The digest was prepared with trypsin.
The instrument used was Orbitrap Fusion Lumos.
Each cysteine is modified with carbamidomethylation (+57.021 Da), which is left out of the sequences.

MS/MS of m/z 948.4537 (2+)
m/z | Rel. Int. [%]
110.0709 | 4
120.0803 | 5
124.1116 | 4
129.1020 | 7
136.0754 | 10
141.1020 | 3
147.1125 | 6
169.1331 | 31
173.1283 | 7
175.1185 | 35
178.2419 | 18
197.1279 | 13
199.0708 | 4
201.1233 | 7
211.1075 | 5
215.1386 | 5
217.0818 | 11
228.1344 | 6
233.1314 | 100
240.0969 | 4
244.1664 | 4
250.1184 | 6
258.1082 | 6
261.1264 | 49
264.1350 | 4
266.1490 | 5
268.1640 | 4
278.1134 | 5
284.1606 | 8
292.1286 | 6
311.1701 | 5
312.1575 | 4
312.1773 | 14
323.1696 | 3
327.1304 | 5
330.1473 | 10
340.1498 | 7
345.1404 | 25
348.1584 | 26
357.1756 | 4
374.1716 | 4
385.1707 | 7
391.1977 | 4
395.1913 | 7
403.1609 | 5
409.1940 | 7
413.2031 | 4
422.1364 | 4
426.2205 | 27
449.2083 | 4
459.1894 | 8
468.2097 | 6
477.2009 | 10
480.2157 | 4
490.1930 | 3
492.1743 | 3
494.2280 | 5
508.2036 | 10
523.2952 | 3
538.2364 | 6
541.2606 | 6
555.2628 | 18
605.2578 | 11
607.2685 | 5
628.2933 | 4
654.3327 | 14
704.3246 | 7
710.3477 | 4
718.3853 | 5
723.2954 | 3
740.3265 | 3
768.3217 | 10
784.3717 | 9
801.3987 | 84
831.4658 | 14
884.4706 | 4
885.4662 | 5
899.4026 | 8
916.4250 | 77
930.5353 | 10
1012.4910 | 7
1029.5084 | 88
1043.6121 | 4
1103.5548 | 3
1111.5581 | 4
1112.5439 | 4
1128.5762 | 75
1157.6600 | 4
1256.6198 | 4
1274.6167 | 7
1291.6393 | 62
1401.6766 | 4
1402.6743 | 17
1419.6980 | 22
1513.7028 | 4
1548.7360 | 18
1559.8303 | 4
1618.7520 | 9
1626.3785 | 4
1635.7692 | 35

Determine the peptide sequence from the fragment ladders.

The precursor appears at m/z 948.4537 with charge 2+; its neutral mass is 1894.893 Da.

Starting from water plus a proton (19.018), the y series reads from the C-terminus:
y1 175.1185: +156.1007 = R
y2 312.1773: +137.0588 = H
y3 426.2205: +114.0432 = N
y4 555.2628: +129.0423 = E
y5 654.3327: +99.0699 = V
y6 801.3987: +147.0660 = F
y7 916.4250: +115.0263 = D
y8 1029.5084: +113.0834 = L/I
y9 1128.5762: +99.0678 = V
y10 1291.6393: +163.0631 = Y
y11 1419.6980: +128.0587 = Q
y12 1548.7360: +129.0380 = E
y13 1635.7692: +87.0332 = S
End of the y ladder to MH+: 260.13 = a gap (could be L/I + M(+15.99), or P + Y, in either order)

b series read N-terminus first; origin at a proton (1.007):
b2 261.1264: +260.1191 = a gap (could be L/I + M(+15.99), or P + Y, in either order)
b3 348.1584: +87.0320 = S
b4 477.2009: +129.0425 = E
b5 605.2578: +128.0569 = Q
b6 768.3217: +163.0639 = Y

Reading, N- to C-terminus: (260.1191 Da)SEQYVLDFVENHR (unresolved stretches are given as masses). L = Leu or Ile.

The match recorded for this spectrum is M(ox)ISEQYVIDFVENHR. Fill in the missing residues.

M(ox)I weighs 260.119, for the gap of 260.1191.
Calculated mass 1894.888 Da; observed 1894.893 Da.

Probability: 0.99
Peak assignments: 175.12 -> y1+, 312.18 -> y2+, 426.22 -> y3+, 555.26 -> y4+, 654.33 -> y5+, 801.40 -> y6+, 916.43 -> y7+, 1029.51 -> y8+, 1128.58 -> y9+, 1291.64 -> y10+, 1419.70 -> y11+, 710.35 -> y11++, 1548.74 -> y12+, 1635.77 -> y13+, 261.13 -> b2+, 348.16 -> b3+, 477.20 -> b4+, 605.26 -> b5+, 768.32 -> b6+, 409.19 -> y3-NH3+, 538.24 -> y4-NH3+, 784.37 -> y6-NH3+, 899.40 -> y7-NH3+, 1012.49 -> y8-NH3+, 1111.56 -> y9-NH3+, 1274.62 -> y10-NH3+, 1401.68 -> y11-H2O+, 1402.67 -> y11-NH3+, 1618.75 -> y13-NH3+, 197.13 -> b2-CH4SO+, 284.16 -> b3-CH4SO+, 330.15 -> b3-H2O+, 413.20 -> b4-CH4SO+, 459.19 -> b4-H2O+, 541.26 -> b5-CH4SO+, 704.32 -> b6-CH4SO+, 233.13 -> a2+, 449.21 -> a4+, 740.33 -> a6+, 173.13 -> internal IS-CO, 199.07 -> internal SE-H2O, 201.12 -> internal IS, 217.08 -> internal SE, 240.10 -> internal EQ-H2O, 258.11 -> internal EQ, 264.14 -> internal QY-CO, 292.13 -> internal QY, 327.13 -> internal SEQ-H2O, 345.14 -> internal SEQ, 391.20 -> internal QYV, 480.22 -> internal VENH, 508.20 -> internal SEQY, 110.07 -> imm. H, 120.08 -> imm. F, 136.08 -> imm. Y